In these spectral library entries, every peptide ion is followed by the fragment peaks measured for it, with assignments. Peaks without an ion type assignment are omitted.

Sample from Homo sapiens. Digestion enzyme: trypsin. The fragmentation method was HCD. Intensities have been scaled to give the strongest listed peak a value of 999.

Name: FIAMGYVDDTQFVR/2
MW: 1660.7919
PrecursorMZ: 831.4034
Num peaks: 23
120.0811 441 immonium F
136.0757 102 immonium Y
175.0905 126 internal AM-CO
175.1191 153 y1
193.0981 21 internal GY-CO
203.0851 107 internal AM
221.0917 26 internal GY
233.1651 999 a2
260.1055 95 internal AMG
261.1604 792 b2
274.1873 105 y2
332.1974 665 b3
352.1325 101 internal MGY
421.2571 57 y3
549.3131 40 y4
650.3642 354 y5
765.3888 303 y6
880.4149 522 y7
979.4847 624 y8
1142.5505 255 y9
1199.5706 873 y10
1330.6104 356 y11
1401.6466 442 y12
Probability: 0.99